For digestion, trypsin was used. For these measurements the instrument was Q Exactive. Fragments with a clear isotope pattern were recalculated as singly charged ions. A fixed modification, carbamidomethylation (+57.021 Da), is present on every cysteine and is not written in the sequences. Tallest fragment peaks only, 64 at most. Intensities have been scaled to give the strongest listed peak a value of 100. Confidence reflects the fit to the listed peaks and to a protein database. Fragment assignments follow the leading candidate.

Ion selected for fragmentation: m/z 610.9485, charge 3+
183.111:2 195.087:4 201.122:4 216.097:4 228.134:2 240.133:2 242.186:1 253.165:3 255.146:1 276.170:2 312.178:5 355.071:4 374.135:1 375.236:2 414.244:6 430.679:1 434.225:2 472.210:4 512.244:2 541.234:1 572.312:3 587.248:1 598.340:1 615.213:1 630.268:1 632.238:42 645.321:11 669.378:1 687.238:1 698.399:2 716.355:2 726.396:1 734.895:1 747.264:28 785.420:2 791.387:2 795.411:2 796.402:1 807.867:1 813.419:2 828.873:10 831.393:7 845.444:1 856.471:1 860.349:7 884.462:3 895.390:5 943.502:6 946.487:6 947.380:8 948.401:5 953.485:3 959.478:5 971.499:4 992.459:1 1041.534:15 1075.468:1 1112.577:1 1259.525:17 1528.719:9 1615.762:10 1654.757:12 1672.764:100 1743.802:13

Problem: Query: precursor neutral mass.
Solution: It is 1829.824 Da, since (m/z − 1.00728) × 3 gives that value.

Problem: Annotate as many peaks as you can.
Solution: 1672.764 = y14, 632.238 = y4, 747.264 = y5, 1259.525 = y10, 1743.802 = y15, 1654.757 = y14-H2O, 1615.762 = y13, 828.873 = b15 2+, 1528.719 = y12, 947.380 = y7, 860.349 = y6, 414.244 = GSLR internal, 312.178 = y2, 971.499 = b10, 201.122 = SL internal, 216.097 = b3, 472.210 = y3, 953.485 = b10-H2O, 884.462 = b9, 572.312 = b6, 434.225 = b9-NH3 2+, 183.111 = SL-H2O internal, 615.213 = y4-NH3, 630.268 = y10 2+, 430.679 = y6 2+, 374.135 = y5 2+, 669.378 = b7

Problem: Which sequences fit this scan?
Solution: SAGSLRPSQSLDCCHR
How sure: 99%

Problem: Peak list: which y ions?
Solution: y2, y3, y4, y5, y6, y7, y10, y12, y13, y14 and y15.

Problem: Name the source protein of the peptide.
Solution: DENN domain-containing protein 1C (DENND1C, Q8IV53), residues 573 to 588.

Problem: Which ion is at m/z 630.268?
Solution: The peak at m/z 630.268 belongs to y10 2+, i.e. the last 10 residues (PSQSLDCCHR), charge 2+.